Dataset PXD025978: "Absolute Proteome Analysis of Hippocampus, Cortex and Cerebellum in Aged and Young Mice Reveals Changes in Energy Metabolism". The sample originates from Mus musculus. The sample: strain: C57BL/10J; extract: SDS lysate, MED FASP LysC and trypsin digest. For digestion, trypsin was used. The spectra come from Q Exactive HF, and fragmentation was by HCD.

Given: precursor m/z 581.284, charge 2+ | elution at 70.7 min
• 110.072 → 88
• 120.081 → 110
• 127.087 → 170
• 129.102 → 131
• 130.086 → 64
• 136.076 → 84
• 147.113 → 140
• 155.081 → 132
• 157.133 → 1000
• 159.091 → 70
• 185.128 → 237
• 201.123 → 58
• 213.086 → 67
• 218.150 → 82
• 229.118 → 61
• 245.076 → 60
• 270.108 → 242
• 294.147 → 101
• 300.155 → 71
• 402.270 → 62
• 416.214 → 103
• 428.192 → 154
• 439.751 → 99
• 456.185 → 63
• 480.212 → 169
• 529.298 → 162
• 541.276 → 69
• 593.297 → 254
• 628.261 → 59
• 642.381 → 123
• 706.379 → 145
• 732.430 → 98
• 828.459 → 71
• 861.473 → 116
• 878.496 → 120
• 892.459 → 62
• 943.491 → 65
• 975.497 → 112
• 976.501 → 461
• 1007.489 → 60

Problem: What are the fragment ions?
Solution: 147.11 y1, 294.15 y2, 480.21 y4, 593.30 y5, 706.38 y6, 892.46 y7, 1007.49 y8, 155.08 b2, 270.11 b3, 456.19 b4, 129.10 y1-H2O, 130.09 y1-NH3, 416.21 y4-CH4SO, 529.30 y5-CH4SO, 642.38 y6-CH4SO, 828.46 y7-CH4SO, 943.49 y8-CH4SO, 127.09 a2, 428.19 a4, 300.16 internal LGE, 159.09 Imm-W

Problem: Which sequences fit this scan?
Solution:
* GPDWILGEM[+15.9949]K, 99%

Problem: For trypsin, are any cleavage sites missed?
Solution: None were missed.